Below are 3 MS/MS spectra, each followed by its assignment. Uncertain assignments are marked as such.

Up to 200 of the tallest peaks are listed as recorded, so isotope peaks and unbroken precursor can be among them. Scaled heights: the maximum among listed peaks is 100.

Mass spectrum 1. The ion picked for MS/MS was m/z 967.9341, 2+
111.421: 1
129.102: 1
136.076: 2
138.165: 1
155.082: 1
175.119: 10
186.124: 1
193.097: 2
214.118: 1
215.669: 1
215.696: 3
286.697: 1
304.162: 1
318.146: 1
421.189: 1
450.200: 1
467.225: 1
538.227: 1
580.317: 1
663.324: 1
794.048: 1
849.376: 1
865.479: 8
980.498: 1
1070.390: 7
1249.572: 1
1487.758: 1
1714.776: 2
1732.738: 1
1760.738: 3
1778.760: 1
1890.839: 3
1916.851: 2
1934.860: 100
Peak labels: 175.119: y1 +R, 304.162: y2 +E, 467.225: y3 +Y, 865.479: y7, 1714.776: y14, 318.146: b3 +GYP, 538.227: b5 +GY, 1070.390: b9, 1760.738: b15, 450.200: y3-NH3, 1249.572: y10-NH3, 849.376: y14-NH3++, 193.097: a2, 1934.860: precursor, 136.076: imm Y
Interpretation: GYPGYMYTDLATIYER plus a sodium ion in place of a proton (+21.982 Da), site not determined (confidence 0.40)

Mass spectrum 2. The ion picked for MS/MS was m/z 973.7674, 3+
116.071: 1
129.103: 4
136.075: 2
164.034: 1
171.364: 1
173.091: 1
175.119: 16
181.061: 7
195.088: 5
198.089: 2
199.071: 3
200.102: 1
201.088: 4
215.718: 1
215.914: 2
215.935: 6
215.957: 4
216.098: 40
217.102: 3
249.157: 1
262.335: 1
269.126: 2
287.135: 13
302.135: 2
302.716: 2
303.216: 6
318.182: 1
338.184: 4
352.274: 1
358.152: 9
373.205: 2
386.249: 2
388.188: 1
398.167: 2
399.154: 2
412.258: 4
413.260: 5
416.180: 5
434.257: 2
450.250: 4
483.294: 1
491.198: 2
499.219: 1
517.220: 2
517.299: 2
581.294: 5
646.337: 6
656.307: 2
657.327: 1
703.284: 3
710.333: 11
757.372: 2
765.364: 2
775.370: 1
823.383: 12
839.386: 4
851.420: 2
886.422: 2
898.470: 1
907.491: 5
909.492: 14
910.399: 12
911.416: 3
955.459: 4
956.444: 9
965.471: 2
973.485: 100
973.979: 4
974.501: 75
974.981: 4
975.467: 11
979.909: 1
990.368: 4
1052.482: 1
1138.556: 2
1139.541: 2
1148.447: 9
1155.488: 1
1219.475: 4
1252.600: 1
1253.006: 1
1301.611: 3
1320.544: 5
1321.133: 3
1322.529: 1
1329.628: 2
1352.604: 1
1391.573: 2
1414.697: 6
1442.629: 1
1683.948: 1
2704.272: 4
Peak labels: 175.119: y1 +R, 303.216: y2 +K, 450.250: y3 +M[Oxidation], 581.294: y4 +M, 710.333: y5 +E, 839.386: y6 +E, 990.368: y7 +C[Trioxidation], 1148.447: y9 +GT, 1219.475: y10 +A, 1320.544: y11 +T, 1391.573: y12 +A, 1052.482: y18++, 1352.604: y24++, 216.098: b2 +SQ, 287.135: b3 +A, 416.180: b4 +E, 517.220: b5 +T, 703.284: b7 +GE, 1138.556: b11, 1301.611: b12 +Y, 1414.697: b13 +L, 886.422: b17++, 965.471: b19++ +GT, 386.249: y3-CH4SO, 646.337: y5-CH4SO, 979.909: y17-NH3++, 198.089: b2-H2O, 199.071: b2-NH3, 269.126: b3-H2O, 398.167: b4-H2O, 399.154: b4-NH3, 499.219: b5-H2O, 173.091: int. AT, 195.088: int. GH, 200.102: int. QA, 201.088: int. AE, 302.135: int. AET, 358.152: int. GHY, 136.075: imm Y, 217.102: b2 isotope
Interpretation: SQAETGEIKGHYLNATAGTC[Trioxidation]EEMM[Oxidation]KR (confidence 0.50); else SQAETGEIKGHYLNATAGTC[Trioxidation]EEM[Oxidation]MKR (confidence 0.40)

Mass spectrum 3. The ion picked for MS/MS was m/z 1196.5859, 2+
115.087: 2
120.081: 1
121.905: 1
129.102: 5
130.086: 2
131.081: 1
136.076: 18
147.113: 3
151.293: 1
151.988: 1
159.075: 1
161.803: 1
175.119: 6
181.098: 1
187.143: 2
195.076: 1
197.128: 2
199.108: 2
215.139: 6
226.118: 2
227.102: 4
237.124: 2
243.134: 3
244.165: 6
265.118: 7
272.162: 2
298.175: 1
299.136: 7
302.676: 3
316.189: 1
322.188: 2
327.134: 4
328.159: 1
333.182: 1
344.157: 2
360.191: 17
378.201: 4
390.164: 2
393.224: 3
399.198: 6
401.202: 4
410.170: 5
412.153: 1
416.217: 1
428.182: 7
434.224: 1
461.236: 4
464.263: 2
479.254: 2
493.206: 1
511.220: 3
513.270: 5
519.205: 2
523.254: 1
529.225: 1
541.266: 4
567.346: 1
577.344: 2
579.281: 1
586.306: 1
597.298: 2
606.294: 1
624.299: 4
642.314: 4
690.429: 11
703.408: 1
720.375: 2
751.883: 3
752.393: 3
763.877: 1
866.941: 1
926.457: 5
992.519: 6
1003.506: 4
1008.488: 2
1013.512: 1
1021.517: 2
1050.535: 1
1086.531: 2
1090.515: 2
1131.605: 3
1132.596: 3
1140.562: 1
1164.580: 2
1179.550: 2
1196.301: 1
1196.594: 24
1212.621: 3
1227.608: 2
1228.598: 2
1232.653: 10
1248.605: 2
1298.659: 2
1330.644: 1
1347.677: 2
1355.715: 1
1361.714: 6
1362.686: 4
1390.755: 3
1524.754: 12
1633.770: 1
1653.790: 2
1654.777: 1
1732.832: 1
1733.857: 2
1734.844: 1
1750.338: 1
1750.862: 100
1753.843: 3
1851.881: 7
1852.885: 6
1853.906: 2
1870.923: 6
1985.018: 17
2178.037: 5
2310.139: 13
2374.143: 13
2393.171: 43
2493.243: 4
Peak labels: 175.119: y1 +R, 322.188: y2 +F, 393.224: y3 +A, 464.263: y4 +A, 577.344: y5 +L, 690.429: y6 +I, 1021.517: y9 +DTD, 1232.653: y11 +T[Dehydrated]K, 1361.714: y12 +E, 1524.754: y13 +Y, 1653.790: y14 +E, 1750.862: y15 +P, 1851.881: y16 +T, 926.457: y16++, 2178.037: y18 +YY, 215.139: b2 +LT, 378.201: b3 +Y, 541.266: b4 +Y, 642.314: b5 +T, 1003.506: y9-H2O, 1131.605: y10-H2O, 1132.596: y10-NH3, 1732.832: y15-H2O, 1733.857: y15-NH3, 866.941: y15-H2O++, 197.128: b2-H2O, 360.191: b3-H2O, 523.254: b4-H2O, 624.299: b5-H2O, 187.143: a2, 513.270: a4, 1196.594: precursor++, 181.098: int. TP-H2O, 199.108: int. TP, 227.102: int. PE, 237.124: int. TY-CO, 265.118: int. TY, 299.136: int. YY-CO, 327.134: int. YY, 390.164: int. PEY, 410.170: int. TYY-H2O, 428.182: int. TYY, 519.205: int. PEYE, 529.225: int. TYYT, 120.081: imm F, 136.076: imm Y, 1852.885: y16 isotope
Interpretation: LTYYTPEYET[Dehydrated]KDTDILAAFR (confidence 0.45); else LTYYTPEYETKDTD[Dehydrated]ILAAFR (confidence 0.15); else LTYYTPEYETKD[Dehydrated]TDILAAFR (confidence 0.15); else LTYYTPEYETKDT[Dehydrated]DILAAFR (confidence 0.10)

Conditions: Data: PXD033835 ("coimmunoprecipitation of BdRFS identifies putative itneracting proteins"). The sample was prepared from Brachypodium distachyon. The proteins underwent trypsin digestion. MS instrument: Q Exactive HF. Processing: isotope clusters collapsed and converted to charge 1; other peaks left as measured.